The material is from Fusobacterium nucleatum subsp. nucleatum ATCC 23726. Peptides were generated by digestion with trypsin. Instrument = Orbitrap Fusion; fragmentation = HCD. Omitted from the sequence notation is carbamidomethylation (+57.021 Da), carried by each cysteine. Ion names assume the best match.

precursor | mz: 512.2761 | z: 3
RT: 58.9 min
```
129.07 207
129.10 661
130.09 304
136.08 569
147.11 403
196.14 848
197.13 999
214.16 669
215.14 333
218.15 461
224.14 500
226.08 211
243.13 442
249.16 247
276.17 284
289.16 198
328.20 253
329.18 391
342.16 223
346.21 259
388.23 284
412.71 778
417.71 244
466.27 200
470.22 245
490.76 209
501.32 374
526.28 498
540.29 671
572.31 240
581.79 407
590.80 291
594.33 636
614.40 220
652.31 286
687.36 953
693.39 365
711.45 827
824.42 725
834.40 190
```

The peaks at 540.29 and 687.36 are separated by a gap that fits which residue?
Delta = 147.07; match: phenylalanine (F) (residue mass 147.07).

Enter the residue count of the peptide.
It has 14 residues.

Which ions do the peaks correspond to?
* 147.11 = y1
* 218.15 = y2
* 346.21 = y3
* 540.29 = y5
* 687.36 = y6
* 824.42 = y7
* 412.71 = y7 2+
* 490.76 = y9 2+
* 526.28 = y10 2+
* 590.80 = y11 2+
* 129.10 = y1-H2O
* 130.09 = y1-NH3
* 328.20 = y3-H2O
* 329.18 = y3-NH3
* 581.79 = y11-H2O 2+
* 224.14 = b2-H2O
* 466.27 = b4-H2O
* 594.33 = b6-H2O
* 693.39 = b7-H2O
* 214.16 = a2
* 129.07 = int AG
* 215.14 = int LE-CO
* 243.13 = int LE
* 342.16 = int HFG
* 470.22 = int FGHQ

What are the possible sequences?
QLLEAGVHFGHQAK [0.99]

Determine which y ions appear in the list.
y1, y2, y3, y5, y6, y7, y9, y10 and y11.

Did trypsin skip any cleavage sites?
The peptide contains none.